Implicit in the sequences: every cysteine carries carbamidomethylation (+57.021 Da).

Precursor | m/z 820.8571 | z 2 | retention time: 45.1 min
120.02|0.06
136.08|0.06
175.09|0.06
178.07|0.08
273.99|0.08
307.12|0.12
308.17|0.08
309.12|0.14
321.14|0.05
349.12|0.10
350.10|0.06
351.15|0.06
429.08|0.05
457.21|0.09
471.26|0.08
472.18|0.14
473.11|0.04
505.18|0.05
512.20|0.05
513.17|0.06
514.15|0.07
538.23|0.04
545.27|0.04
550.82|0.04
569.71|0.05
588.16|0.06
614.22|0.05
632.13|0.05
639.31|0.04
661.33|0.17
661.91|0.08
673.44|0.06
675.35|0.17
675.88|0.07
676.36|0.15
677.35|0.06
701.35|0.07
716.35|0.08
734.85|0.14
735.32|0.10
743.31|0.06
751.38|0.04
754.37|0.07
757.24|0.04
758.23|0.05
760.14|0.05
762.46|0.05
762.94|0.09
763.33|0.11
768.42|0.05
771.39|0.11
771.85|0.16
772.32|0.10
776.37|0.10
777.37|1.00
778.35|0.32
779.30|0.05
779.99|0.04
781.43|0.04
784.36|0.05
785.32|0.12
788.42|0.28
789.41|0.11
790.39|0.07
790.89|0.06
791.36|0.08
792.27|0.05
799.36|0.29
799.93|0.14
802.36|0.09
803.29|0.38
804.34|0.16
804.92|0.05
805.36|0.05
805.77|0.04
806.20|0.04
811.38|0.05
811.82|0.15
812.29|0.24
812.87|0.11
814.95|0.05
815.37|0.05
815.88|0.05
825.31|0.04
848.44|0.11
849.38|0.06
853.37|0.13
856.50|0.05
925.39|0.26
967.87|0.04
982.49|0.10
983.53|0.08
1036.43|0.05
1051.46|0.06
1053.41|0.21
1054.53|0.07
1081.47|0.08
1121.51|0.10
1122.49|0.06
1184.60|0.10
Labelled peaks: 175.09 [y1], 788.42 [y7], 925.39 [y8], 1053.41 [y9], 1184.60 [y10], 661.33 [y11++], 734.85 [y12++], 457.21 [b3], 588.16 [b4], 716.35 [b5], 853.37 [b6], 673.44 [y6-H2O], 771.39 [y7-NH3], 1036.43 [y9-NH3], 1121.51 [b9-NH3], 429.08 [a3], 811.82 [prec-H2O++], 120.02 [F immonium], 789.41 [y7 isotope], 1054.53 [y9 isotope], 1122.49 [b9-NH3 isotope]
Peptide: (carb)-EFHMQHPSTCPAR
Probability: 0.85
Other candidates: other 0.15
Chemical formula: C68H101N23O21S2
Theoretical neutral mass: 1639.6984 Da
Precursor error: +0.8 ppm
Intensity explained: 24%
Backbone bonds with an ion: 7 of 12
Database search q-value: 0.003
Protein match: Epithelial splicing regulatory protein 2 (ESRP2, Q9H6T0)
Taxon: Homo sapiens
Neutral mass: 1639.700 Da

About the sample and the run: The sample was prepared from Homo sapiens. Digestion was done with trypsin. The instrument in this experiment was Orbitrap Fusion Lumos; ions were fragmented by HCD. MS2 resolution: low (0.5 m/z tolerance).